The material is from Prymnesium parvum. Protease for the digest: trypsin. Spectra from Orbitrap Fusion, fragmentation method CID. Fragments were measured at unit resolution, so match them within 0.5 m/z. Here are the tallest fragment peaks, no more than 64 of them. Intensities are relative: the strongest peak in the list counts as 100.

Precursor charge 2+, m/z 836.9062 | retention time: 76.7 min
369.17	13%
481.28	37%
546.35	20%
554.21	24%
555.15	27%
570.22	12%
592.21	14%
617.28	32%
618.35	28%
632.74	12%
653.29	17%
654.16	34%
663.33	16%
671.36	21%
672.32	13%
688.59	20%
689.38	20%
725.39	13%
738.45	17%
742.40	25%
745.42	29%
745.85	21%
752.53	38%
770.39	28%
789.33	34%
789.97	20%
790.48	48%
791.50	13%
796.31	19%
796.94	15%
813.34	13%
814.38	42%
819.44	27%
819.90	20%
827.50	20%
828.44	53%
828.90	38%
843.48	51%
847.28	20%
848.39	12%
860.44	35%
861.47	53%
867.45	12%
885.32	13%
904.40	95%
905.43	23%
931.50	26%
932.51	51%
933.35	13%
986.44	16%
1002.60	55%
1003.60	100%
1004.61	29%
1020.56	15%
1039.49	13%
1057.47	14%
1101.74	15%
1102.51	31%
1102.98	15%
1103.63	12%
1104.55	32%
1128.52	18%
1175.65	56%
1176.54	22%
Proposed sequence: EAADNAVAAATAAAQEAK [fairly confident]
Calculated monoisotopic mass: 1671.8064 Da
Explained intensity: 27%
Cleavages seen: 8 of 17
Taxon: Prymnesium parvum
Residues whose order the peaks leave open: E1-A6, A14-K18
Assignments: b4-H2O (369.17), y5 (546.35), b6-H2O (554.21), b6-NH3 (555.15), y6 (617.28), b7-H2O (653.29), b7-NH3 (654.16), b7 (671.36), y7 (688.59), b8-NH3 (725.39), b8 (742.40), y8 (789.33), b9-NH3 (796.31), b9 (813.34), y9 (860.44), b10-NH3 (867.45), y10 (931.50), y11 (1002.60), b12-NH3 (1039.49), y12 (1101.74)